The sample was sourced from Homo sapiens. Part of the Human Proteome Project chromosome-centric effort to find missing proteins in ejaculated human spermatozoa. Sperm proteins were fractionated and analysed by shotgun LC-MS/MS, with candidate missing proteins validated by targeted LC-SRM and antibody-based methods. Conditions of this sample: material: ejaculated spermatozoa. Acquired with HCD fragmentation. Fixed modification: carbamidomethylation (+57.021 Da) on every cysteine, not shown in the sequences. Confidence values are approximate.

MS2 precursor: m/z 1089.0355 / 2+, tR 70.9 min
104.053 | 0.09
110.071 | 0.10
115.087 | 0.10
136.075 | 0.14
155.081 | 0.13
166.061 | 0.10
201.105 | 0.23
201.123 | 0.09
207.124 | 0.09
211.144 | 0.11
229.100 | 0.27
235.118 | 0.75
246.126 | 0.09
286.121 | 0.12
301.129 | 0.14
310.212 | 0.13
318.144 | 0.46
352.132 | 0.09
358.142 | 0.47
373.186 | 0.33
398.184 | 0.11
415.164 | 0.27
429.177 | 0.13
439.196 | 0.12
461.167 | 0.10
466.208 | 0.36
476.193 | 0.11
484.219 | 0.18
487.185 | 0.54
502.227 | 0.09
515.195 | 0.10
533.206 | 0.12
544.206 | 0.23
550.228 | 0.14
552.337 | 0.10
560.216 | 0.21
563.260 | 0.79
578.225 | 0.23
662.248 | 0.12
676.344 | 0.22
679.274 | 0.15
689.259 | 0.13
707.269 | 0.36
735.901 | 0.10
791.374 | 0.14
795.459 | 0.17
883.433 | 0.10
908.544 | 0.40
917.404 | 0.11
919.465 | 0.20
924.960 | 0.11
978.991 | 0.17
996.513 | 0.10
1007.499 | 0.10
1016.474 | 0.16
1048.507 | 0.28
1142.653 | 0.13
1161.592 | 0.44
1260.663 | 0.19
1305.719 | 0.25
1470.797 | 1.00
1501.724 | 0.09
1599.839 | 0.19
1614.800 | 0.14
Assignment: YGPMEEPLVIEKDLPHYF
Estimated probability: 99%
Share of listed intensity explained: 76%; Source protein: Phospholipid hydroperoxide glutathione peroxidase GPX4 (GPX4, P36969); Neutral mass: 2176.056 Da; Order not fixed by the main ion series: M4-E5, P7-L8, Y17-F18
Ion assignments: 104.053 is imm(M) | 110.071 is imm(H) | 136.075 is imm(Y) | 155.081 is int GP | 201.105 is int PM-CO | 207.124 is int PH-CO | 211.144 is int PL | 229.100 is int PM | 235.118 is int PH | 286.121 is int GPM | 301.129 is int HY | 310.212 is int PLV | 318.144 is b3 | 358.142 is int PME | 398.184 is int PHY | 415.164 is int GPME | 466.208 is y3 | 487.185 is int PMEE | 550.228 is a5 | 552.337 is int PLVIE | 560.216 is b5-H2O | 563.260 is y4 | 578.225 is b5 | 676.344 is y5 | 679.274 is a6 | 689.259 is b6-H2O | 707.269 is b6 | 735.901 is y12^2 | 791.374 is y6 | 917.404 is b8 | 919.465 is y7 | 924.960 is b16^2 | 978.991 is y16^2 | 1007.499 is y17^2 | 1016.474 is b9 | 1048.507 is y8 | 1161.592 is y9 | 1260.663 is y10 | 1470.797 is y12 | 1501.724 is b13 | 1599.839 is y13 | 1614.800 is b14